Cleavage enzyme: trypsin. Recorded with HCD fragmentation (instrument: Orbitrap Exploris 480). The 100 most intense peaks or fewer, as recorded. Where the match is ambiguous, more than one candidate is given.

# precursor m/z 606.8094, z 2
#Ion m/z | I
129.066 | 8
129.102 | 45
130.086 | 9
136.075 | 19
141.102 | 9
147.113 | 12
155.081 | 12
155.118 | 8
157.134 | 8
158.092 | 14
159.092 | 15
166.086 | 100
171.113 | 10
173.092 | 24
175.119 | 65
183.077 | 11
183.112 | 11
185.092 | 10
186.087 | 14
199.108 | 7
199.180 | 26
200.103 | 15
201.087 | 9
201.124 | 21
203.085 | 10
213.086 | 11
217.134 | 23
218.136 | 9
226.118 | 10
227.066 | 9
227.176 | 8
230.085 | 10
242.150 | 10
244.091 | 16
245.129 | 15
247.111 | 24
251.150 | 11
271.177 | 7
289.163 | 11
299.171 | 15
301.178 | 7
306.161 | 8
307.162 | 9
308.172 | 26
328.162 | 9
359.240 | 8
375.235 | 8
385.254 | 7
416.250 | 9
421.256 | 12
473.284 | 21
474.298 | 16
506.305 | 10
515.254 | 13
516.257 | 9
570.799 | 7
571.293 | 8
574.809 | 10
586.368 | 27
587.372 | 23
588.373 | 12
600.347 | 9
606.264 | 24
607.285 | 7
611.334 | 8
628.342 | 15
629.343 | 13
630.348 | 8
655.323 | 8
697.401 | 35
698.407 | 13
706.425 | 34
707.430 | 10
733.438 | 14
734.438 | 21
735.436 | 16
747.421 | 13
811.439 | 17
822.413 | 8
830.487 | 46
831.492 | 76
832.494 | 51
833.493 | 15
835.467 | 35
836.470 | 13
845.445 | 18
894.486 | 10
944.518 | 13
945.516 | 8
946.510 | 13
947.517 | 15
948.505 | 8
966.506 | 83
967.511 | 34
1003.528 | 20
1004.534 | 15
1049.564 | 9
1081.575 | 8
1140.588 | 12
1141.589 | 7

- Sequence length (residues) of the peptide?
  The peptide is 10 residues long.

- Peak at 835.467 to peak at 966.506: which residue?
  A gap of 131.039 fits methionine (M), residue mass 131.040.

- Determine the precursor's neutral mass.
  1211.604 Da; that is (m/z − 1.00728) times 2.

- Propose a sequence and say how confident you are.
    VM[Oxidation]MESLLAFR (prob. 0.99)

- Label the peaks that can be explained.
  y1 175.12
y4 506.31
y6 706.43
y7 835.47
y8 966.51
b2 247.11
y1-NH3 158.09
y8-H2O 948.51
b2-CH4SO 183.11
precursor-CH4SO++ 574.81
y6 isotope 707.43
y7 isotope 836.47
y8 isotope 967.51
Probably mixed in: SNKGQLLQDPFLNALR [z=3] - y3 359.24, y4 473.28, b5 515.25, y5 586.37, b6 628.34, y6 733.44, y7 830.49, y8 945.52